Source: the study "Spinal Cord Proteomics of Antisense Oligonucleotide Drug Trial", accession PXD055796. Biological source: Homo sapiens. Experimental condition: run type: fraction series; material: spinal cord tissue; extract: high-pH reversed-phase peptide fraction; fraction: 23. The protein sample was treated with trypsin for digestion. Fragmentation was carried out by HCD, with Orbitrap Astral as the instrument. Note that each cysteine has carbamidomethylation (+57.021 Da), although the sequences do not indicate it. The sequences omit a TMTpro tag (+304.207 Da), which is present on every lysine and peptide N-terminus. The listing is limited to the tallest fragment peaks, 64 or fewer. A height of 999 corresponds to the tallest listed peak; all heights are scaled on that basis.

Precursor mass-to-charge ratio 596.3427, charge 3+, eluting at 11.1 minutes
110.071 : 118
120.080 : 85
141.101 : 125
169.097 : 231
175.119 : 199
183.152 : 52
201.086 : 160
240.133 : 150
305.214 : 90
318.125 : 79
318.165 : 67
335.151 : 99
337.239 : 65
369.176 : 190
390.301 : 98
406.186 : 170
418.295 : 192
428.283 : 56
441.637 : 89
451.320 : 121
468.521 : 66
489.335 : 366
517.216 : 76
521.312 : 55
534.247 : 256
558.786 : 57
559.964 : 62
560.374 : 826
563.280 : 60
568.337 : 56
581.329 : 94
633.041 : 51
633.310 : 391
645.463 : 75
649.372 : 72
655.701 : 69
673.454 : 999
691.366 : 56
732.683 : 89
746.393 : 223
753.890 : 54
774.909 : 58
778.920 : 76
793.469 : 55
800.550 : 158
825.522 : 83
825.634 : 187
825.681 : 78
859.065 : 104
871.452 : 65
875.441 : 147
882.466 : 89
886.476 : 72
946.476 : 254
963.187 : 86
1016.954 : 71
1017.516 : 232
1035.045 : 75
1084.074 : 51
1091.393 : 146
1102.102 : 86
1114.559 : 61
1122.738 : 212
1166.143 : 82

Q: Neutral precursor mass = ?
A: Evaluating 3 × (m/z − 1.00728) gives 1786.006 Da.

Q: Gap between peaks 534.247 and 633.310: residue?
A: A residue mass of 99.068, that of valine (V), matches the observed gap of 99.063.

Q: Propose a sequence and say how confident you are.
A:
1. LAALPAAELVQACR, 0.99

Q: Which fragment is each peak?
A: 673.454 is b4 | 560.374 is b3 | 633.310 is y5 | 489.335 is b2 | 534.247 is y4 | 946.476 is y8 | 1017.516 is y9 | 169.097 is int PA | 746.393 is y6 | 175.119 is y1 | 418.295 is b1 | 369.176 is int PAAE | 406.186 is y3 | 201.086 is int AE | 240.133 is int PAA | 875.441 is y7 | 141.101 is int PA-CO | 335.151 is y2 | 390.301 is a1 | 581.329 is int PAAELV | 305.214 is cleaved tag | 318.125 is y2-NH3 | 517.216 is y4-NH3 | 645.463 is a4 | 1114.559 is y10

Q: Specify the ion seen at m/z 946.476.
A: Ion y8 is the peak at m/z 946.476: the last 8 residues (AELVQACR), charge 1+.

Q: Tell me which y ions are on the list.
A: y1, y2, y3, y4, y5, y6, y7, y8, y9 and y10.

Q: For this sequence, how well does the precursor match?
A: By calculation the m/z is 596.3438, which means an error of -1.8 ppm.

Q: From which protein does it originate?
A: F-box only protein 2 (FBXO2, Q9UK22), residues 59 to 72.